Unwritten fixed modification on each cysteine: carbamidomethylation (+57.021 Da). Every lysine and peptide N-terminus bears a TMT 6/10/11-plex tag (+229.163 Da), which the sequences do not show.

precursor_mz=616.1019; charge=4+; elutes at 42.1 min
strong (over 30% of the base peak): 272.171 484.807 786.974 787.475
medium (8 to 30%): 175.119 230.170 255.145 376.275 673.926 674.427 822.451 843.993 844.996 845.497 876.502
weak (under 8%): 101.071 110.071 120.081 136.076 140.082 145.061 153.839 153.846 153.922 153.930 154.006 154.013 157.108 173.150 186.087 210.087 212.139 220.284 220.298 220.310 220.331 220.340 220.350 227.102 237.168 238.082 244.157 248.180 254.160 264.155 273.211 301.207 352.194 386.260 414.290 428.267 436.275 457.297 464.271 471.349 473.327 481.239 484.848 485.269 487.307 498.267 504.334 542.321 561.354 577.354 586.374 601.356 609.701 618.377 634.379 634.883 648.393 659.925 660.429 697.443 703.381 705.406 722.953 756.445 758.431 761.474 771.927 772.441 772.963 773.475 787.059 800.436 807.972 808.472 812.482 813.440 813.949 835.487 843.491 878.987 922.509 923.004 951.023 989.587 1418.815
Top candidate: VQLADLADRPYATLSGGQK
Match confidence: high
Next best: n/a
Precursor mass error: +1.7 ppm
Matched intensity: 15%
Cleavages seen: 9 of 18
Species: Oceanidesulfovibrio marinus
Neutral mass: 2460.378 Da
Residues whose order the peaks leave open: V1-Q2, L3-D5, L6-A12
Explained peaks: {"y1": 376.275, "y2": 504.334, "y3": 561.354, "y4": 618.377, "y5": 705.406, "b2": 457.297, "b5": 756.445, "b12(2+)": 771.927, "b13(2+)": 822.451, "b14(2+)": 878.987, "b15(2+)": 922.509, "b16(2+)": 951.023, "y2-NH3": 487.307, "y2-NH3(2+)": 244.157, "y4-NH3": 601.356, "b13-H2O(2+)": 813.440, "imm. Q": 101.071, "imm. Y": 136.076, "tag ion": 230.170, "b13-H2O(2+)+i": 813.949, "b15(2+)+i": 923.004}
Probably co-isolated: AYLALDLKPEPR, 3+, precursor 615.37. Ions: y1 175.119, y2 272.171, b2 464.271, y4 498.267, b3 577.354, b4 648.393, b5 761.474, b6 876.502, b7 989.587

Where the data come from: Organism(s): Oceanidesulfovibrio marinus. Sample details: run type: fraction series; strain: CS1; material: cells. Cleaved with trypsin. Fragment spectra were generated by HCD and measured on Q Exactive Plus.